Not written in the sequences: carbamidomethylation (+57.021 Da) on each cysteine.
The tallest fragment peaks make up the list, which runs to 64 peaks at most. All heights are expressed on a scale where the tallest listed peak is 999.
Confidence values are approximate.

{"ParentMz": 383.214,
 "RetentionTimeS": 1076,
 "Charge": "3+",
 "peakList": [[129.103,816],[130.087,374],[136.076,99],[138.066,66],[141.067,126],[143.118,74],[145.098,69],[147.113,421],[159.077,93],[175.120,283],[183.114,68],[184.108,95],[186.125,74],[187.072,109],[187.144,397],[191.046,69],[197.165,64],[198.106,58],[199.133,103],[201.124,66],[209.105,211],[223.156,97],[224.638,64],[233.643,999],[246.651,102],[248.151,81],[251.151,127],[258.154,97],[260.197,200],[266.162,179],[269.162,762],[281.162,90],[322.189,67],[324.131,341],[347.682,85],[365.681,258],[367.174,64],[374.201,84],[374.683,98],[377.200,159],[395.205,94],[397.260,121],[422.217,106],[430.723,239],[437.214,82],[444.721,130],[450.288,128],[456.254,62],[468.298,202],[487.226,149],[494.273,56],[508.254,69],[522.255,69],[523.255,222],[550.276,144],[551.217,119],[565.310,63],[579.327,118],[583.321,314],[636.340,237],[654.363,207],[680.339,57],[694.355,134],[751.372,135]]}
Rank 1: HKEVADAHIK, 99%
Modifications: none | Molecular formula: C50H82N16O15 | Theoretical neutral mass: 1146.6146 Da | Share of listed intensity explained: 37% | Bonds covered: 8 of 9
What each peak is:
147.113,y1
260.197,y2
397.260,y3
199.133,y3^2
468.298,y4
583.321,y5
654.363,y6
266.162,b2
395.205,b3
198.106,b3^2
494.273,b4
565.310,b5
680.339,b6
751.372,b7
444.721,b8^2
129.103,y1-H2O
130.087,y1-NH3
248.151,b2-H2O
322.189,int. AHI
324.131,int. DAH
437.214,int. DAHI

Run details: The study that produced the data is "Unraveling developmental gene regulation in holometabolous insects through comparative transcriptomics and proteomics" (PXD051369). Biological source: Bombyx mori. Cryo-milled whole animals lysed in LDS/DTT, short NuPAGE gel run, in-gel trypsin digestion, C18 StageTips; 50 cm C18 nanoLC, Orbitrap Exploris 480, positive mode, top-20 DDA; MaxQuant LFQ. Sample details: material: whole animal; time: pupa, day 3 post-pupation; stage: pupa. The proteins were cleaved with trypsin. The instrument was Orbitrap Exploris 480, and the fragmentation method was HCD.